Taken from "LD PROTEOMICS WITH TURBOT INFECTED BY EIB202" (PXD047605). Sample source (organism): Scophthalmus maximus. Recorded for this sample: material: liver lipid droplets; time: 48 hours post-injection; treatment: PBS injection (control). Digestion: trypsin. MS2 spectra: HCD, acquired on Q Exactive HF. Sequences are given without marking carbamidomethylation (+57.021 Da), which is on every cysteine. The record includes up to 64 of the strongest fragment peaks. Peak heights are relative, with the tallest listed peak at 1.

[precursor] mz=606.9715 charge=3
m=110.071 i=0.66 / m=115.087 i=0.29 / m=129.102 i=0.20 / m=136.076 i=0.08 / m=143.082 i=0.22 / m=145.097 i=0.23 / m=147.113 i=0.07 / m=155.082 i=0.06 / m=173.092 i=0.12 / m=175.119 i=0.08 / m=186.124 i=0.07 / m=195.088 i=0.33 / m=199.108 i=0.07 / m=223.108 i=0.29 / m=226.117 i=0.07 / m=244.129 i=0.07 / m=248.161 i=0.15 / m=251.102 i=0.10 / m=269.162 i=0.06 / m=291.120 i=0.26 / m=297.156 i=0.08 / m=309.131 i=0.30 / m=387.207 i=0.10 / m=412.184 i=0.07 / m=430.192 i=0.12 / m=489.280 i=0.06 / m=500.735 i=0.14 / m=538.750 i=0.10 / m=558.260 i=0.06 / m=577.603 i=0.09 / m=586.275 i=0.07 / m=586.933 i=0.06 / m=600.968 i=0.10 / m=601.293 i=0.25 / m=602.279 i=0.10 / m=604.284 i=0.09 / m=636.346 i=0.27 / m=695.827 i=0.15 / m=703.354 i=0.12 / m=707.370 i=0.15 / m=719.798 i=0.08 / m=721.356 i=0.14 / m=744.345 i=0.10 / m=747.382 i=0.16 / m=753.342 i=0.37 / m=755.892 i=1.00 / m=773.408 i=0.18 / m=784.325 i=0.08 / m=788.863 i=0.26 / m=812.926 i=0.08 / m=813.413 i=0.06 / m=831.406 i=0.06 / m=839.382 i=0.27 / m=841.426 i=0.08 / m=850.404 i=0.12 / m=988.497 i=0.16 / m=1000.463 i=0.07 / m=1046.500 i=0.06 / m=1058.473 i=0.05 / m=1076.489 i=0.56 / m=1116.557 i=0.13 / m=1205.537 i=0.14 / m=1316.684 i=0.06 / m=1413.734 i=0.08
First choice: HGNPPTVQSQHFQVSR
Posterior probability: 99%
Alternatives: n/a
Monoisotopic mass: 1817.8921 Da; Error: +0.3 ppm; Bond coverage: 12 of 15; Measured neutral mass: 1817.893 Da
Annotated peaks:
m=110.071 i=0.66 H immonium / m=115.087 i=0.29 unassigned / m=129.102 i=0.20 unassigned / m=136.076 i=0.08 unassigned / m=143.082 i=0.22 unassigned / m=145.097 i=0.23 unassigned / m=147.113 i=0.07 unassigned / m=155.082 i=0.06 unassigned / m=173.092 i=0.12 unassigned / m=175.119 i=0.08 y1 / m=186.124 i=0.07 unassigned / m=195.088 i=0.33 b2 / m=199.108 i=0.07 PT internal / m=223.108 i=0.29 unassigned / m=226.117 i=0.07 unassigned / m=244.129 i=0.07 unassigned / m=248.161 i=0.15 unassigned / m=251.102 i=0.10 unassigned / m=269.162 i=0.06 unassigned / m=291.120 i=0.26 b3-H2O / m=297.156 i=0.08 unassigned / m=309.131 i=0.30 b3 / m=387.207 i=0.10 y6 2+ / m=412.184 i=0.07 unassigned / m=430.192 i=0.12 unassigned / m=489.280 i=0.06 y4 / m=500.735 i=0.14 unassigned / m=538.750 i=0.10 unassigned / m=558.260 i=0.06 unassigned / m=577.603 i=0.09 unassigned / m=586.275 i=0.07 b6-H2O / m=586.933 i=0.06 unassigned / m=600.968 i=0.10 precursor-H2O 3+ / m=601.293 i=0.25 precursor-NH3 3+ / m=602.279 i=0.10 unassigned / m=604.284 i=0.09 b6 / m=636.346 i=0.27 y5 / m=695.827 i=0.15 unassigned / m=703.354 i=0.12 b7 / m=707.370 i=0.15 y12 2+ / m=719.798 i=0.08 unassigned / m=721.356 i=0.14 unassigned / m=744.345 i=0.10 unassigned / m=747.382 i=0.16 y13-NH3 2+ / m=753.342 i=0.37 unassigned / m=755.892 i=1.00 y13 2+ / m=773.408 i=0.18 y6 / m=784.325 i=0.08 unassigned / m=788.863 i=0.26 unassigned / m=812.926 i=0.08 unassigned / m=813.413 i=0.06 unassigned / m=831.406 i=0.06 b8 / m=839.382 i=0.27 unassigned / m=841.426 i=0.08 y15 2+ / m=850.404 i=0.12 unassigned / m=988.497 i=0.16 y8 / m=1000.463 i=0.07 unassigned / m=1046.500 i=0.06 b10 / m=1058.473 i=0.05 unassigned / m=1076.489 i=0.56 unassigned / m=1116.557 i=0.13 y9 / m=1205.537 i=0.14 unassigned / m=1316.684 i=0.06 y11 / m=1413.734 i=0.08 y12